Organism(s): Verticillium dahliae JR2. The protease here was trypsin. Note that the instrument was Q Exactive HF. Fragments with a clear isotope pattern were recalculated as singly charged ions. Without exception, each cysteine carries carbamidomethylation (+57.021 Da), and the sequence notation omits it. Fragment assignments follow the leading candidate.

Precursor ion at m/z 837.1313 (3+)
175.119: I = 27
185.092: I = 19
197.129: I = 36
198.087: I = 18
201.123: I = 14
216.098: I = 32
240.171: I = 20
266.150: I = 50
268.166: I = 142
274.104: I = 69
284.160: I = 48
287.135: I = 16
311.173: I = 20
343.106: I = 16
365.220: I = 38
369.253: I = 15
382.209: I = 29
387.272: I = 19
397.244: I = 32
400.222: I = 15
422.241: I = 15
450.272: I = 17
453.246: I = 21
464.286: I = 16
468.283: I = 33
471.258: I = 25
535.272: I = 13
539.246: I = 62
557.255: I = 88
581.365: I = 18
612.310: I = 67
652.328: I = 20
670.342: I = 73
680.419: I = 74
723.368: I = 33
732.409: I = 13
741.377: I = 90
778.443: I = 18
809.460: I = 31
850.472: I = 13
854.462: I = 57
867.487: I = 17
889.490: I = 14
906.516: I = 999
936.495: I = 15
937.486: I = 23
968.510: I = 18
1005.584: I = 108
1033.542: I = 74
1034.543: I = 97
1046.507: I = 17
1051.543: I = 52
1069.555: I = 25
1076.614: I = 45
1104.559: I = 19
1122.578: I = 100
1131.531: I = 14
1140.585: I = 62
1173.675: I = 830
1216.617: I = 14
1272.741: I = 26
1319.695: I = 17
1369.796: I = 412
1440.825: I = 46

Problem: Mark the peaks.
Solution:
- y8, 906.516
- y11, 1173.675
- y13, 1369.796
- int(APV), 268.166
- y9, 1005.584
- b12-H2O, 1122.578
- b8, 741.377
- b6, 557.255
- y6, 680.419
- b7, 670.342
- b3, 274.104
- b12, 1140.585
- b6-H2O, 539.246
- b9, 854.462
- b11-H2O, 1051.543
- int(PSV-H2O), 266.150
- int(PSV), 284.160
- y14, 1440.825
- y10, 1076.614
- int(APVP), 365.220
- int(PV), 197.129
- b8-H2O, 723.368
- int(PSVLA), 468.283
- int(NT), 216.098
- int(PSVL), 397.244
- y7, 809.460
- y1, 175.119
- y12, 1272.741
- b11, 1069.555
- b7-H2O, 652.328
- int(PS), 185.092
- y3, 387.272
- b10, 968.510
- int(PSVLAL), 581.365
- int(NT-H2O), 198.087
- b14-NH3, 1319.695
- int(PVPAV), 464.286
- int(NTA), 287.135
- int(ALNT), 400.222
- y8-NH3, 889.490

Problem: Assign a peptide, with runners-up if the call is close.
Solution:
- TGDPSVLALNTAPVPAVPEGHVLVR (0.99)

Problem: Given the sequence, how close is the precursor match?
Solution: The error is +0.8 ppm relative to the theoretical m/z of 837.1306.

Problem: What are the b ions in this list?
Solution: b3, b6, b7, b8, b9, b10, b11 and b12.